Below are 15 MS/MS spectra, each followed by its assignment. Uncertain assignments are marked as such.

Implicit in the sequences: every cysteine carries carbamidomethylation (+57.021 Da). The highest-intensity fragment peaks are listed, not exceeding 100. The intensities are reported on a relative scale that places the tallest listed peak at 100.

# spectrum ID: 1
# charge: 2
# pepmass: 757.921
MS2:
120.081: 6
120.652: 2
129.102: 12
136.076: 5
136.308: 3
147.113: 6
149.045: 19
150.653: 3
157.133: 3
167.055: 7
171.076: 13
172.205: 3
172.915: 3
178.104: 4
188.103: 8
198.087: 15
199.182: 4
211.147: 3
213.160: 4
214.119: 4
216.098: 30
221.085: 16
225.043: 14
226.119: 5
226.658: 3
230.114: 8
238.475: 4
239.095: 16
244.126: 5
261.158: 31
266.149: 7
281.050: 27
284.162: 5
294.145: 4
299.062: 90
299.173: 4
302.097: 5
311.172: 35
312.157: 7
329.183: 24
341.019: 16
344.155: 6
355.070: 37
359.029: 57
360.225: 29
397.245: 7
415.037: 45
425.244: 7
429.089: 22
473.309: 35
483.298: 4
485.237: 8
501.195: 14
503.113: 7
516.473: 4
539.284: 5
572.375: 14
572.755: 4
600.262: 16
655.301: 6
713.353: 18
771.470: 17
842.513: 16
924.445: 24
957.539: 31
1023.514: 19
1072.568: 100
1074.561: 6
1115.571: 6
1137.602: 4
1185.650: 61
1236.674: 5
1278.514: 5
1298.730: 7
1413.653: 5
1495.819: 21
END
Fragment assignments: 129.102 is y1-H2O; 147.113 is y1; 188.103 is a2; 198.087 is b2-H2O; 213.160 is internal-VI; 214.119 is internal-VN; 216.098 is b2; 244.126 is y2-NH3; 261.158 is y2; 299.173 is internal-AQV; 302.097 is internal-DDA; 311.172 is b3-H2O; 312.157 is b3-NH3; 329.183 is b3; 360.225 is y3; 425.244 is b4-NH3; 473.309 is y4; 539.284 is b5-H2O; 572.375 is y5; 655.301 is b6-NH3; 771.470 is y7; 842.513 is y8; 924.445 is b9-H2O; 957.539 is y9; 1023.514 is b10-H2O; 1072.568 is y10; 1185.650 is y11; 1298.730 is y12
Sequence: QSIIDDAAQVIVNK at M+1 (confidence 90%)
Precursor neutral mass: 1513.827 Da (M+1 peak) | Order not shown by the fragments: Q1-S2, A8-Q9

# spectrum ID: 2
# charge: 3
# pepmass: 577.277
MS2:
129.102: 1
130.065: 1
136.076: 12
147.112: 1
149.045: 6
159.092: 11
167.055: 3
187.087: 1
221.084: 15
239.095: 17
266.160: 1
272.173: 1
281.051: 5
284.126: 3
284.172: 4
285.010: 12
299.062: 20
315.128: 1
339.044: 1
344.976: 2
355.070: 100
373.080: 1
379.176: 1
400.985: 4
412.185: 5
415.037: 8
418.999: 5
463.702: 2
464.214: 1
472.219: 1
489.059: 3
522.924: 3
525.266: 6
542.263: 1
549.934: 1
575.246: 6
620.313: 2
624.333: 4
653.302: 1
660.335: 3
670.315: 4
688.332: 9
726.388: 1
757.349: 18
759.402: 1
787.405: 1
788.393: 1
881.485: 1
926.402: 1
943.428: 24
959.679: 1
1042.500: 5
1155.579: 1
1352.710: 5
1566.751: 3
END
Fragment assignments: 129.102 is y1-H2O; 136.076 is imm. Y; 147.112 is y1; 159.092 is imm. W; 266.160 is y2-H2O; 284.126 is internal-PN[+0.9840]A; 284.172 is y2; 315.128 is internal-N[+0.9840]AQ; 379.176 is y6 2+; 412.185 is internal-PN[+0.9840]AQ; 463.702 is y7-NH3 2+; 472.219 is y7 2+; 522.924 is y13 3+; 525.266 is internal-PN[+0.9840]AQL; 542.263 is y4; 575.246 is b5; 624.333 is internal-PN[+0.9840]AQLV; 660.335 is a6; 670.315 is y5; 688.332 is b6; 757.349 is y6; 759.402 is a7; 787.405 is b7; 926.402 is y7-NH3; 943.428 is y7; 1042.500 is y8; 1155.579 is y9; 1566.751 is y13
Sequence: YPN[+0.9840]AQLVWSQEEHK (confidence 85%); YPNAQ[+0.9840]LVWSQEEHK (confidence 10%)
Positional isomers that this scan does not fully resolve.
Protein match: 2-oxoglutarate dehydrogenase, mitochondrial (LOC113495459, A0A7E5VP95) | Precursor neutral mass: 1728.809 Da | Order not shown by the fragments: P2-Q5

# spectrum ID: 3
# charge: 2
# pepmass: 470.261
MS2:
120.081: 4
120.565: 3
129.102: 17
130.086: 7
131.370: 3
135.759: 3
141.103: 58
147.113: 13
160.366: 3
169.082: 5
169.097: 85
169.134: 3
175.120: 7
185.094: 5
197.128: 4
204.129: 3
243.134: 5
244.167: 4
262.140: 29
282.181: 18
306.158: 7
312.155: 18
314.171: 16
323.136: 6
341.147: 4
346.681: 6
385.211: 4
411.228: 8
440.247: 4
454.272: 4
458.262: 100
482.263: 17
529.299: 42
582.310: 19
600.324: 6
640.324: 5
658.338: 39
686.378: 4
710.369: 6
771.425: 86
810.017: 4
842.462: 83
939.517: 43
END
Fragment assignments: 129.102 is y1-H2O; 130.086 is y1-NH3; 141.103 is a2; 147.113 is y1; 169.097 is b2; 169.134 is internal-PV-CO; 197.128 is internal-PV; 243.134 is internal-LE; 262.140 is y2; 282.181 is b3; 312.155 is internal-PVD; 314.171 is internal-ALE; 385.211 is internal-ALEA; 411.228 is b4; 440.247 is y4-H2O; 458.262 is y4; 482.263 is b5; 529.299 is y5; 658.338 is y6; 771.425 is y7; 842.462 is y8; 939.517 is prec
Sequence: PALEAPVDK (confidence 99%)
Protein match: Protein windpipe (LOC113496895, A0A7E5VUR2) | Precursor neutral mass: 938.507 Da | Order not shown by the fragments: P6-V7

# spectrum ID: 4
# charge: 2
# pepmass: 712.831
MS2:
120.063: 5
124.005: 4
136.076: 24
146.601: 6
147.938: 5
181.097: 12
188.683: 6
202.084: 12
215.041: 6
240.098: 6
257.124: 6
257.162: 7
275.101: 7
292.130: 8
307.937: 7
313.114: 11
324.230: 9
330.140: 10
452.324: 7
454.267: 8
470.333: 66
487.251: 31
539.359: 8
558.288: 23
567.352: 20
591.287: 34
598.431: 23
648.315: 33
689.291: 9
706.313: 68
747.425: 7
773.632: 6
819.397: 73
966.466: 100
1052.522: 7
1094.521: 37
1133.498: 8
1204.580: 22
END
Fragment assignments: 202.084 is b2; 257.124 is internal-QQ; 313.114 is b3-NH3; 330.140 is b3; 591.287 is y5; 689.291 is y6-NH3; 706.313 is y6; 819.397 is y7; 966.466 is y8; 1094.521 is y9; 1204.580 is y10-H2O
Sequence: SNQQFIDNSSQR at M+1 (confidence 99%)
Protein match: Titin isoform X1 (LOC113495447, A0A7E5VNR1) | Precursor neutral mass: 1423.647 Da (M+1 peak) | Order not shown by the fragments: S1-N2, N8-R12

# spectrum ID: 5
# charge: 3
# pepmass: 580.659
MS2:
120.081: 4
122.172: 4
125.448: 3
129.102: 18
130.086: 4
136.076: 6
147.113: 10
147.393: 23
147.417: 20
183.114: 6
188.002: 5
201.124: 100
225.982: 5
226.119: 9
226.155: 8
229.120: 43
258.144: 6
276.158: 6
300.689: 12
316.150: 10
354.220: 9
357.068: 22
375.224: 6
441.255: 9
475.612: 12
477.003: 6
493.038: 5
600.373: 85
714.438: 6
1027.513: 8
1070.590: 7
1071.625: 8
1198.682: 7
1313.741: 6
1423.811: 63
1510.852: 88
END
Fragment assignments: 129.102 is y1-H2O; 130.086 is y1-NH3; 147.113 is y1; 201.124 is a2; 226.119 is internal-PQ; 226.155 is internal-PK; 229.120 is b2; 258.144 is y2-H2O; 276.158 is y2; 300.689 is y5 2+; 316.150 is b3; 375.224 is y3; 600.373 is y5; 1070.590 is y9; 1423.811 is y12; 1510.852 is y13
Sequence: DLSPQKIEDIPKVEK at M+1 (confidence 99%)
Protein match: Uncharacterized protein LOC113504329 (LOC113504329, A0A7E5WNR9) | Precursor neutral mass: 1738.955 Da (M+1 peak) | Order not shown by the fragments: D1-L2, P4-K6, I7-I10, P11-K12

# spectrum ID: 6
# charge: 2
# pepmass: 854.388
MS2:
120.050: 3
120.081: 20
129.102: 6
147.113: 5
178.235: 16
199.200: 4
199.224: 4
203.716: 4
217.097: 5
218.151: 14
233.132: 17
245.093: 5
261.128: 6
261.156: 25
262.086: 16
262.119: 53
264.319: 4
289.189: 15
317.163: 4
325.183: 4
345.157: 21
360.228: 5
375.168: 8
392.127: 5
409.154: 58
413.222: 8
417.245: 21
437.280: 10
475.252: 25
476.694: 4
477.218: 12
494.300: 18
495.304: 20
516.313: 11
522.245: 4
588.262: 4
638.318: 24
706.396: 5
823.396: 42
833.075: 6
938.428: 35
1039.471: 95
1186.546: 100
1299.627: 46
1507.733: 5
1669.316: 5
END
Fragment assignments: 120.081 is imm. F; 129.102 is y1-H2O; 147.113 is y1; 218.151 is y2; 233.132 is internal-M[+15.9949]L-CO; 245.093 is b2-NH3; 261.128 is internal-M[+15.9949]L; 262.086 is internal-NM[+15.9949]; 262.119 is b2; 289.189 is y3; 345.157 is b3-CH4SO; 375.168 is internal-NM[+15.9949]L; 392.127 is b3-NH3; 409.154 is b3; 475.252 is y5; 522.245 is b4; 638.318 is y6; 823.396 is y8; 938.428 is y9; 1039.471 is y10; 1186.546 is y11; 1299.627 is y12
Sequence: FNM[+15.9949]LFTN[+0.9840]GQYGEAAK (confidence 99%)
Precursor neutral mass: 1706.761 Da | Order not shown by the fragments: F1-N2, G8-Q9, G11-E12

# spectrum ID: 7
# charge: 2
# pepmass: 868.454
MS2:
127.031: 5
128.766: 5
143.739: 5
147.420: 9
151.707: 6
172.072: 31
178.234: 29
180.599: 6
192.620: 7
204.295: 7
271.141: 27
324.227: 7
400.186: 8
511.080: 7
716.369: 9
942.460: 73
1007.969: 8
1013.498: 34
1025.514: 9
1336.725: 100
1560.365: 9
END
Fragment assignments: 172.072 is b1; 271.141 is b2; 324.227 is internal-PLL; 400.186 is b3; 716.369 is y7; 942.460 is y9; 1013.498 is y10; 1336.725 is y13
Sequence: [+43.0058]-QVEPLLAPEGSKPGDR (confidence 40%)
Precursor neutral mass: 1734.893 Da

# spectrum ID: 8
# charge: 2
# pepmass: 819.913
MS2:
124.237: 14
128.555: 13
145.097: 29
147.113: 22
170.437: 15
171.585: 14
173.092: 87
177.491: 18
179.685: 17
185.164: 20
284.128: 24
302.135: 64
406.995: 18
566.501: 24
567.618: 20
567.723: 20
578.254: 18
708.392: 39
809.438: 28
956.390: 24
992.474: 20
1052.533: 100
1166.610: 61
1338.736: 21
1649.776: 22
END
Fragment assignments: 145.097 is a2; 147.113 is y1; 173.092 is b2; 302.135 is b3; 708.392 is y6; 809.438 is y7; 1052.533 is y9
Sequence: TAETALNETN[+0.9840]GYLLK (confidence 75%)
Precursor neutral mass: 1637.811 Da

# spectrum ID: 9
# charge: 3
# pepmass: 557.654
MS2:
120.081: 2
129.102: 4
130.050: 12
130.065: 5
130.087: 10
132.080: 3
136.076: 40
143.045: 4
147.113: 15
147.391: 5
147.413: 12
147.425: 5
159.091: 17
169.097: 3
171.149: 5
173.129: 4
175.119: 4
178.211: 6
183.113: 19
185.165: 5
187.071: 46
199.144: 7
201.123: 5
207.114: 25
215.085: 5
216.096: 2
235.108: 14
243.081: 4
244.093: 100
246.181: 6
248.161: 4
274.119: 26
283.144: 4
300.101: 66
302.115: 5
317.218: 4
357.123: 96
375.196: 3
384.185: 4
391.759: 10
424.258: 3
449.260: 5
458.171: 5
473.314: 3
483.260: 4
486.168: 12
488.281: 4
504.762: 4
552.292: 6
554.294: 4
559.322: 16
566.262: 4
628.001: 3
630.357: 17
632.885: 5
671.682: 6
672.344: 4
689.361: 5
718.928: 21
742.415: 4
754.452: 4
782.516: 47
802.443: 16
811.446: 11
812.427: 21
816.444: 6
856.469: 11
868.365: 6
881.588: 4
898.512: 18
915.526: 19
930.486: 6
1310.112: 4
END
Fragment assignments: 129.102 is y1-H2O; 130.087 is y1-NH3; 136.076 is imm. Y; 147.113 is y1; 207.114 is a2; 235.108 is b2; 246.181 is y2; 391.759 is y7 2+; 424.258 is internal-PVIN; 473.314 is y4; 632.885 is y12 2+; 718.928 is y14 2+; 754.452 is y15 2+; 782.516 is y7; 881.588 is y8
Sequence: YATAT[-18.0106]DGKVPVINIVK (confidence 45%); YATATD[-18.0106]GKVPVINIVK (confidence 40%)
Positional isomers that this scan does not fully resolve.
Precursor neutral mass: 1669.940 Da

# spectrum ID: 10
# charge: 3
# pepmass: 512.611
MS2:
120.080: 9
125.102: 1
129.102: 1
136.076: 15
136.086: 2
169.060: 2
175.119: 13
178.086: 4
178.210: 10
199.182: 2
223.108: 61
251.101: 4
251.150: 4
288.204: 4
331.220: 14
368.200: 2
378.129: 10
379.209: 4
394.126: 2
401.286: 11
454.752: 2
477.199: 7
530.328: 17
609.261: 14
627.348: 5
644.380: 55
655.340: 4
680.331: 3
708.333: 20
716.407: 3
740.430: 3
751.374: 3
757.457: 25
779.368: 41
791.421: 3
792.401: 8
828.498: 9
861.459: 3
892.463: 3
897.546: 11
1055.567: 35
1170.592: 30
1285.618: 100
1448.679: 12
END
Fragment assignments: 175.119 is y1; 251.150 is b2; 288.204 is y2; 379.209 is b3; 401.286 is y3; 530.328 is y4; 609.261 is b5; 627.348 is y5-NH3; 644.380 is y5; 708.333 is b6; 740.430 is y6-NH3; 751.374 is a7; 757.457 is y6; 779.368 is b7; 828.498 is y7; 892.463 is b8
Sequence: LHQN[+0.9840]DVAINELIR (confidence 95%)
Precursor neutral mass: 1534.811 Da | Order not shown by the fragments: L1-H2, N4-D5

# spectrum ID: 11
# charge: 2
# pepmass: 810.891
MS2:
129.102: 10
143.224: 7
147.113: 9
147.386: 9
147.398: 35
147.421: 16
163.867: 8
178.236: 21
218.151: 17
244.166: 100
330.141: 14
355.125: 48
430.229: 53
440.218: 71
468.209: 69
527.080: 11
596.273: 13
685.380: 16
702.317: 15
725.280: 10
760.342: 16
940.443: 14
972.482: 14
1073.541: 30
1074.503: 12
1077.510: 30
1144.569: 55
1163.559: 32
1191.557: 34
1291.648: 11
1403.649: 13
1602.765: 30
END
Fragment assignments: -
Sequence: unknown
Precursor neutral mass: 1619.767 Da

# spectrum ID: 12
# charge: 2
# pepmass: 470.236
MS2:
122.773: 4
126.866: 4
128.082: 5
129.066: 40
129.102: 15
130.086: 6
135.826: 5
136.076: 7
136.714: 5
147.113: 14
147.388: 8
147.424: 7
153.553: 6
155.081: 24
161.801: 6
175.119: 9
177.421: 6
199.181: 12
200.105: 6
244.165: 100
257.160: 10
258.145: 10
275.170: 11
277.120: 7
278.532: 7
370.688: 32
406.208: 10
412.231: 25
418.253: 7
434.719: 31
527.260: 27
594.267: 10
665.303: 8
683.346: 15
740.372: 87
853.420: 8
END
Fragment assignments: 129.066 is b2; 129.102 is y1-H2O; 130.086 is y1-NH3; 147.113 is y1; 200.105 is b3; 257.160 is y2-H2O; 258.145 is y2-NH3; 275.170 is y2; 370.688 is y7 2+; 406.208 is y8 2+; 412.231 is y3; 434.719 is y9 2+; 527.260 is y4; 665.303 is b8; 683.346 is y6; 740.372 is y7
Sequence: AGAGGVDHQK (confidence 99%)
Precursor neutral mass: 938.457 Da | Termini: one end was not made by the enzyme | Order not shown by the fragments: G5-V6

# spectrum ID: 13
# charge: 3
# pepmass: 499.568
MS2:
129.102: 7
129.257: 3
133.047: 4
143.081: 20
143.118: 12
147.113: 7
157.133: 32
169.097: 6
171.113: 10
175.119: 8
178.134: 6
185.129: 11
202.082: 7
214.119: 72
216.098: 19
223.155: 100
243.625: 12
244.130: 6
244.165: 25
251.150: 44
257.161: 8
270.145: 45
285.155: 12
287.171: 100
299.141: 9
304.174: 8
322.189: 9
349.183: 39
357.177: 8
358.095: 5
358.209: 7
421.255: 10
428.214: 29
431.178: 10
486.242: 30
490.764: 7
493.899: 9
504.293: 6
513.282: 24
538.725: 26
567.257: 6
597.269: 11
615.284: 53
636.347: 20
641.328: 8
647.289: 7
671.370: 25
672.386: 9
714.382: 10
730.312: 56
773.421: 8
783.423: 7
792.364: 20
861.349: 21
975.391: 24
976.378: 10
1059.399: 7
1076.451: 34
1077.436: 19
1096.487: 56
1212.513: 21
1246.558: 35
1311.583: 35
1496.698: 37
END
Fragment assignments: 143.118 is internal-AV-CO; 157.133 is internal-IA-CO; 171.113 is internal-AV; 175.119 is y1; 185.129 is internal-IA; 216.098 is internal-TN; 223.155 is a2; 243.625 is y4 2+; 251.150 is b2; 299.141 is y5-H2O 2+; 304.174 is b3-H2O; 322.189 is b3; 349.183 is y3; 421.255 is b4; 431.178 is y7 2+; 486.242 is y4; 504.293 is b5-H2O; 538.725 is y9 2+; 597.269 is y5-H2O; 615.284 is y5; 636.347 is b6; 730.312 is y6; 861.349 is y7; 975.391 is y8; 1076.451 is y9; 1246.558 is y11; 1496.698 is prec
Sequence: HIAVTNMN[+0.9840]EHSSR (confidence 99%)
Precursor neutral mass: 1495.682 Da | Order not shown by the fragments: H1-I2

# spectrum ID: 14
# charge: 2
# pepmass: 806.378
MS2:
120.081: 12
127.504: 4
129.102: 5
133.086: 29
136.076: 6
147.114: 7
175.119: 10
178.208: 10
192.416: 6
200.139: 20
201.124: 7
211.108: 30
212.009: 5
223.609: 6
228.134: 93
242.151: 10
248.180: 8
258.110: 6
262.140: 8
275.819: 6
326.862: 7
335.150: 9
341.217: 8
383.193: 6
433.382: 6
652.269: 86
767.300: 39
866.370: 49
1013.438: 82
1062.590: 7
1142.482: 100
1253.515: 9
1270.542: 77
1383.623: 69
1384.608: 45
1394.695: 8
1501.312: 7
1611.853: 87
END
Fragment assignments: 120.081 is imm. F; 175.119 is y1; 200.139 is a2; 211.108 is b2-NH3; 228.134 is b2; 242.151 is internal-QL; 258.110 is internal-QE; 335.150 is y2; 341.217 is b3; 652.269 is y4; 767.300 is y5; 866.370 is y6; 1013.438 is y7; 1142.482 is y8; 1253.515 is y9-NH3; 1270.542 is y9; 1383.623 is y10
Sequence: VQLQEFVDWMCR at M+1 (confidence 99%)
Precursor neutral mass: 1610.741 Da (M+1 peak) | Order not shown by the fragments: V1-Q2, W9-M10

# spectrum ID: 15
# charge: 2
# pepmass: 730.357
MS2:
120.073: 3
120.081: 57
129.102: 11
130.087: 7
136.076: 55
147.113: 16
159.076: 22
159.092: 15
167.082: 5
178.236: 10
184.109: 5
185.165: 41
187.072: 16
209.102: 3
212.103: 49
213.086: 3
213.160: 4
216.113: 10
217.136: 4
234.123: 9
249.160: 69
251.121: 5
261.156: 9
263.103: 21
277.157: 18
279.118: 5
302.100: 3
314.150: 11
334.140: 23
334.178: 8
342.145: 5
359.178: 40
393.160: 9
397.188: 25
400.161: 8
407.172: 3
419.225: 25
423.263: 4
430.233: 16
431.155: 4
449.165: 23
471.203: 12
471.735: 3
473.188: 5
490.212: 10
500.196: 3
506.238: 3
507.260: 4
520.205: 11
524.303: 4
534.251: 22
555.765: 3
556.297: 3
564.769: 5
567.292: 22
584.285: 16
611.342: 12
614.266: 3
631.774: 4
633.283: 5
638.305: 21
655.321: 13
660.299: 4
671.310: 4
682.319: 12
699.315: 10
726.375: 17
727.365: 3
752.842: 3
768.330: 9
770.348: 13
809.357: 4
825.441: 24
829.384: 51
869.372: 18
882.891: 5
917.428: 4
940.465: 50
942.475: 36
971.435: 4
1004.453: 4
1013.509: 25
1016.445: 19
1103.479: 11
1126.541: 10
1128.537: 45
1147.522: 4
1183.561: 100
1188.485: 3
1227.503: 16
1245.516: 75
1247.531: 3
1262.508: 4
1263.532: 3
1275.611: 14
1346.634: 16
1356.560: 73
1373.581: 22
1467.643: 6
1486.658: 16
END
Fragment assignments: 129.102 is y1-H2O; 130.087 is y1-NH3; 136.076 is imm. Y; 147.113 is y1; 159.092 is imm. W; 249.160 is a2; 277.157 is b2; 334.178 is b3; 407.172 is internal-YGW; 423.263 is y3; 524.303 is y4; 611.342 is y5; 726.375 is y6; 825.441 is y7; 940.465 is y8; 1126.541 is y9; 1183.561 is y10; 1346.634 is y11
Sequence: LYGWDVN[+0.9840]STYIK (confidence 99%)
Protein match: Cytoplasmic aconitate hydratase (LOC113491646, A0A7E5V8A9) | Precursor neutral mass: 1458.699 Da | Order not shown by the fragments: Y10-I11

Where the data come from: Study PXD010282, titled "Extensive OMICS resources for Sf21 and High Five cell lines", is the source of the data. The study's record names Spodoptera frugiperda and Trichoplusia ni. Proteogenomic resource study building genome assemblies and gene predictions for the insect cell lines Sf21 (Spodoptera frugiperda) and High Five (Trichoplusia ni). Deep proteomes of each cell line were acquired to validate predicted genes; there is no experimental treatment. Peptides were produced with trypsin as the protease. Peaks come from MaxQuant's processed lists, in which most multiply charged fragments are given as 1+.